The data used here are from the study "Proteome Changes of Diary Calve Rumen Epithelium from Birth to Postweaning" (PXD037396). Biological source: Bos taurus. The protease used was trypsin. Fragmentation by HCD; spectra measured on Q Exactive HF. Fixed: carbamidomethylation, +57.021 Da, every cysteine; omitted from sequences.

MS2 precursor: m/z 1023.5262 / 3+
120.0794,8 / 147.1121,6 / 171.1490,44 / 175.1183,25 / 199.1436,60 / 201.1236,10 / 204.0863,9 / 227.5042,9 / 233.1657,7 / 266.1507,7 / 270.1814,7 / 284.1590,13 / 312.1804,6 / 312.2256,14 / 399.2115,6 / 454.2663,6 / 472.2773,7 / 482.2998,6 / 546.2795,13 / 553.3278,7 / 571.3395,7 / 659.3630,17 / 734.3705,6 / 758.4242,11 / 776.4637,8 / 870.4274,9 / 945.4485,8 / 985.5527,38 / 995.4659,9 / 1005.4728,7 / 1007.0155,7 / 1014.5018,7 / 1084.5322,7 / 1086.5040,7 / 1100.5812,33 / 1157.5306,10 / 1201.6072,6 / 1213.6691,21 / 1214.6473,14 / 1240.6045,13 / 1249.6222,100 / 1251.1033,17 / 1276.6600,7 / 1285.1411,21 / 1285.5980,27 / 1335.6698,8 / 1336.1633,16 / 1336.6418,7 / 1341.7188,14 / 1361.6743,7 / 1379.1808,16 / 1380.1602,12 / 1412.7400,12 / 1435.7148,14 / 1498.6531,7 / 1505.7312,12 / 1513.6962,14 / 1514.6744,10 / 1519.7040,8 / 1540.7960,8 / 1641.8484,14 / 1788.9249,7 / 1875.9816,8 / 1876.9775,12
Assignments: y1 at 175.1183, y2 at 312.1804, y3 at 399.2115, y4 at 546.2795, y5 at 659.3630, y6 at 758.4242, y9 at 985.5527, y10 at 1100.5812, y11 at 1213.6691, y12 at 1341.7188, y13 at 1412.7400, y14 at 1540.7960, y15 at 1641.8484, y16 at 1788.9249, y17 at 1875.9816, y18(2+) at 1007.0155, y23(2+) at 1249.6222, y24(2+) at 1285.1411, y27(2+) at 1435.7148, b2 at 199.1436, b3 at 312.2256, b6 at 571.3395, b26(2+) at 1335.6698, b27(2+) at 1379.1808, y23-H2O(2+) at 1240.6045, b5-H2O at 482.2998, b6-H2O at 553.3278, a2 at 171.1490, LS internal at 201.1236, GLV internal at 270.1814, imm(F) at 120.0794, b26(2+) iso1 at 1336.1633, y17 iso1 at 1876.9775
Peptide call: VVLSTAPGTETHSFTQAQLDGGLVLFSHR
ID confidence: secure
Theoretical neutral mass: 3067.5727 Da | Precursor error: -5.2 ppm | Intensity explained: 68% | Backbone bonds with an ion: 20 of 28 | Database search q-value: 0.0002 | Protein match: Chondroitin sulfate proteoglycan 4 (CSPG4, F1MY84) | Protein positions: 1518-1546 | Protein's organism: Bos taurus | Neutral mass: 3067.557 Da